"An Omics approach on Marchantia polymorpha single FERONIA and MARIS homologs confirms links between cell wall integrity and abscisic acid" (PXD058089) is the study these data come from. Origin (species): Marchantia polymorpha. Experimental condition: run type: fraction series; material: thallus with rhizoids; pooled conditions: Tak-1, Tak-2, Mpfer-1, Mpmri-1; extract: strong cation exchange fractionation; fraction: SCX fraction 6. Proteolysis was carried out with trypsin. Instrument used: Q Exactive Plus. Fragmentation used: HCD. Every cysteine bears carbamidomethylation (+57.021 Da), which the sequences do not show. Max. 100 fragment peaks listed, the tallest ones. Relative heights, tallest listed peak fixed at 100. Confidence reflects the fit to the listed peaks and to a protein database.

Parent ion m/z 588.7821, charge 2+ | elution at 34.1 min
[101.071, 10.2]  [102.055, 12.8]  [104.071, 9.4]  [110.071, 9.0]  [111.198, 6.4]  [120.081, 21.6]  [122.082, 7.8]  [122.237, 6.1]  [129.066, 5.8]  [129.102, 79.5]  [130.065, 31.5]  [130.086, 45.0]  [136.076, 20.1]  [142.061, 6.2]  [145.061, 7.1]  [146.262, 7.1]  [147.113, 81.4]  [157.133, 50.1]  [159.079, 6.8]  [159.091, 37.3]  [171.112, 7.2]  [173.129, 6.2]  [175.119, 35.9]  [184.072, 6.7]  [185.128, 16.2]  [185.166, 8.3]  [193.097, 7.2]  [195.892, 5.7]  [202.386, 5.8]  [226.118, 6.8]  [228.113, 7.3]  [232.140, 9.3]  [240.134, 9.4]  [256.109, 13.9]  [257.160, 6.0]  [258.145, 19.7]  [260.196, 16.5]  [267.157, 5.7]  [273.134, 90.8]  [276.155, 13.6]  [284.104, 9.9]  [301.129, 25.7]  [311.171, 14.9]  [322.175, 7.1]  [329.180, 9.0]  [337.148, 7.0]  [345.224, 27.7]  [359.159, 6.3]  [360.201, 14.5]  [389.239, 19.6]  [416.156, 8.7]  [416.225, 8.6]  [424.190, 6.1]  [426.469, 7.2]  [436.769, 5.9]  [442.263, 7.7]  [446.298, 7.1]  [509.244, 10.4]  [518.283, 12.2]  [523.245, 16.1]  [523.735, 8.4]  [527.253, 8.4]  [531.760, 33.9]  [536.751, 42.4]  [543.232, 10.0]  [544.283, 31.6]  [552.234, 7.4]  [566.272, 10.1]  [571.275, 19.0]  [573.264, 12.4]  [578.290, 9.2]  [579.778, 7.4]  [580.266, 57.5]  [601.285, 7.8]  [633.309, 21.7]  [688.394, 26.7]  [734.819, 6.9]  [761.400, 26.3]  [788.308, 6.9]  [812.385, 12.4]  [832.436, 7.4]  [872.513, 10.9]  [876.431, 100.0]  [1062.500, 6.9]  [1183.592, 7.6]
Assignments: 147.113 (y1 +K), 276.155 (y2 +E), 389.239 (y3 +L), 518.283 (y4 +E), 633.309 (y5 +D), 761.400 (y6 +K), 876.431 (y7 +D), 1062.500 (y8 +W), 531.760 (y8++), 301.129 (b2 +NW), 416.156 (b3 +D), 129.102 (y1-H2O), 130.086 (y1-NH3), 258.145 (y2-H2O), 523.245 (y8-NH3++), 284.104 (b2-NH3), 273.134 (a2), 579.778 (precursor-H2O++), 580.266 (precursor-NH3++), 359.159 (internal DKD), 102.055 (Imm-E), 159.091 (Imm-W)
Suggested sequence: NWDKDELEK
Certainty: 99%
Elemental formula: C51H77N13O19
Calculated monoisotopic mass: 1175.5459 Da
Error: +3.2 ppm
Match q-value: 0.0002